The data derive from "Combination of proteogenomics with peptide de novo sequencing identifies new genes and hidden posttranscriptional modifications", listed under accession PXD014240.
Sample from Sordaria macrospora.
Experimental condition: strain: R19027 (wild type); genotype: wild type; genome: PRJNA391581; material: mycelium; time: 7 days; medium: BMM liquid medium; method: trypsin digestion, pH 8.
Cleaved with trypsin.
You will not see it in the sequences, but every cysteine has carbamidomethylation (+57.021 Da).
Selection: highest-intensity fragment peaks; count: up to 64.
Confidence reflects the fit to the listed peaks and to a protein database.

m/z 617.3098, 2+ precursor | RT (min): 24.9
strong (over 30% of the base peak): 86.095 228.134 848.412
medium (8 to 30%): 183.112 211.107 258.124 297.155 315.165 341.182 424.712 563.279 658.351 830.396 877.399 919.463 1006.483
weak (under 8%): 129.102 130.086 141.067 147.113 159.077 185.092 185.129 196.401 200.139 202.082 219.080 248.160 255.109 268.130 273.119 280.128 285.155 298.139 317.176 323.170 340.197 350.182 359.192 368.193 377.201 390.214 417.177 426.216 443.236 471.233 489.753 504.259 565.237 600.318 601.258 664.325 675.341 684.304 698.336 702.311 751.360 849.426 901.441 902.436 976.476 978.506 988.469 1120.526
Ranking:
  LNSAPSTWETK | 99%
Monoisotopic mass: 1232.6037 Da
Matched intensity: 69%
Bonds covered: 10 of 10
Neutral mass: 1232.605 Da
Order not fixed by the main ion series: none
Interpreted peaks: 147.113 y1, 248.160 y2, 377.201 y3, 563.279 y4, 664.325 y5, 751.360 y6, 848.412 y7, 424.712 y7²⁺, 1006.483 y9, 1120.526 y10, 228.134 b2, 315.165 b3, 129.102 y1-H2O, 130.086 y1-NH3, 359.192 y3-H2O, 830.396 y7-H2O, 901.441 y8-H2O, 988.469 y9-H2O, 211.107 b2-NH3, 297.155 b3-H2O, 298.139 b3-NH3, 368.193 b4-H2O, 200.139 a2, 141.067 int(SA-H2O), 159.077 int(SA), 185.092 int(PS), 202.082 int(NS), 255.109 int(NSA-H2O), 273.119 int(NSA), 417.177 int(TWE), 601.258 int(PSTWE), 702.311 int(PSTWET), 86.095 immonium L/I